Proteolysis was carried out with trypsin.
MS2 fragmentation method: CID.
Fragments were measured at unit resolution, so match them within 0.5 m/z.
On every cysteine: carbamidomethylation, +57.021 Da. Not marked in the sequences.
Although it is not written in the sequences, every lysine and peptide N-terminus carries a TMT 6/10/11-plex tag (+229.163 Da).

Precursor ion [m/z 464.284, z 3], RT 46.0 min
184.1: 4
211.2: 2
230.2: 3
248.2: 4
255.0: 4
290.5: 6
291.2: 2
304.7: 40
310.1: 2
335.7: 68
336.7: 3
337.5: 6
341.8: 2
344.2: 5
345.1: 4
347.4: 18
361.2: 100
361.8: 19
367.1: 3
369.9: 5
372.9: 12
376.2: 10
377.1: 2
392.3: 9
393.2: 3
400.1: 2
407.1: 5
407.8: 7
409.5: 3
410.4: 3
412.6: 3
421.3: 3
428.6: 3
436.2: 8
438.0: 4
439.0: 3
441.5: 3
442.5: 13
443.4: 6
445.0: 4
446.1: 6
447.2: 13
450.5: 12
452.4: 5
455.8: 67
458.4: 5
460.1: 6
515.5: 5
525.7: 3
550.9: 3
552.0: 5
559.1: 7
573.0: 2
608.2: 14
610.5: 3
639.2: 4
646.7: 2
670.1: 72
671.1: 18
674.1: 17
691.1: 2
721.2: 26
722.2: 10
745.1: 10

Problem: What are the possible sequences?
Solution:
#1 HQLLPLVADR (prob. 0.99)

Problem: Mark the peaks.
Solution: 361.2 -> y3, 460.1 -> y4, 670.1 -> y6, 335.7 -> y6++, 392.3 -> y7++, 367.1 -> b1, 608.2 -> b3, 304.7 -> b3++, 721.2 -> b4, 671.1 -> y6 isotope, 722.2 -> b4 isotope

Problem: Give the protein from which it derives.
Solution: E3 ubiquitin-protein ligase MIB2 (Mib2, Q8R516), residues 728 to 737.

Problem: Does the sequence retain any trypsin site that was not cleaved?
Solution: It has none.